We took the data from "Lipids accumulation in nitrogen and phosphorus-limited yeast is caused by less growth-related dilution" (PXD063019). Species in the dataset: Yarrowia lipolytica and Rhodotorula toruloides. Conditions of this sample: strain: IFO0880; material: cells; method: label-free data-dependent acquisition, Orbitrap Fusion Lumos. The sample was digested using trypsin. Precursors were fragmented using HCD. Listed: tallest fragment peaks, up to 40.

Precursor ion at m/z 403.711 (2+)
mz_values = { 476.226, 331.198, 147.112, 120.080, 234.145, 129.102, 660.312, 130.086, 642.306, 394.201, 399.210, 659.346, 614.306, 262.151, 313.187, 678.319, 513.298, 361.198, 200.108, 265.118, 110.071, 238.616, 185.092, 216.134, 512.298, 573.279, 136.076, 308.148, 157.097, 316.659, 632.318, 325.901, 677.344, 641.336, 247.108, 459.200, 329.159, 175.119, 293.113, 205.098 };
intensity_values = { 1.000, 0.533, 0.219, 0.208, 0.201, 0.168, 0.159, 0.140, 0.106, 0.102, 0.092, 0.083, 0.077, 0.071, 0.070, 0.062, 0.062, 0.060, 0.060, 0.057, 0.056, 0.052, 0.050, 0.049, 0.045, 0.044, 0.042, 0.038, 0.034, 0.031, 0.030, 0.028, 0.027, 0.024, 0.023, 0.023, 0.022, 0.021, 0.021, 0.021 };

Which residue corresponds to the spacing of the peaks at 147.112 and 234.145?
The gap comes to 87.033. The residue that fits is serine (S), residue mass 87.032.

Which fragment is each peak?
{"147.11": "y1 +K", "234.15": "y2 +S", "331.20": "y3 +P", "659.35": "y6 +GRD", "205.10": "b2 +FG", "361.20": "b3 +R", "476.23": "b4 +D", "238.62": "b4 2+", "573.28": "b5 +P", "660.31": "b6 +S", "129.10": "y1-H2O", "130.09": "y1-NH3", "216.13": "y2-H2O", "313.19": "y3-H2O", "641.34": "y6-H2O", "459.20": "b4-NH3", "642.31": "b6-H2O", "632.32": "a6", "157.10": "internal-PS-CO", "185.09": "internal-PS", "329.16": "internal-GRD", "120.08": "imm. F"}

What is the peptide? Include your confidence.
FGRDPSK (prob. 99%)

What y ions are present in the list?
y1, y2, y3 and y6.

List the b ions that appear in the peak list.
b2, b3, b4, b5 and b6.